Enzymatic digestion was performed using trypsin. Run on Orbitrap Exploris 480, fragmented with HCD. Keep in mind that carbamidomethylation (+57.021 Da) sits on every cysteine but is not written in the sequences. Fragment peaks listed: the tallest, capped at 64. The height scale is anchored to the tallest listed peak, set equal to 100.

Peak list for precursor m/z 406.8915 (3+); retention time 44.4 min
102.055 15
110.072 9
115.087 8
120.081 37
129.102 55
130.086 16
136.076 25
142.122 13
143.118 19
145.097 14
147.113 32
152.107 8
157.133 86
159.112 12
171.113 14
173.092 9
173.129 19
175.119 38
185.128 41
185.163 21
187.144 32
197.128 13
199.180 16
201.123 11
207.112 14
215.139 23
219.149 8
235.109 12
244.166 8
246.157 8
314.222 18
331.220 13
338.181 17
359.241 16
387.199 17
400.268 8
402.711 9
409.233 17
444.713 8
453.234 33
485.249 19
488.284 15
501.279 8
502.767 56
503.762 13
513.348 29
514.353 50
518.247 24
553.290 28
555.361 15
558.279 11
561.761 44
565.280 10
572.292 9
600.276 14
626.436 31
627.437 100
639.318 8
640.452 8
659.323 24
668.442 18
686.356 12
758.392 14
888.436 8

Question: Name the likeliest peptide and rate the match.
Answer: LTVTGSTMRPR (confidence 99%)

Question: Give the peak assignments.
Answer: 175.119 = y1, 187.144 = a2, 197.128 = b2-H2O, 215.139 = b2, 402.711 = y7++, 453.234 = y8++, 502.767 = y9++, 553.290 = y10++, 888.436 = y8-NH3
Looks chimeric with: VAAAM(ox)VSYPHR, charge 3, m/z 406.54; its peaks: 171.113 = b2, 409.233 = y3, 572.292 = y4, 659.323 = y5, 758.392 = y6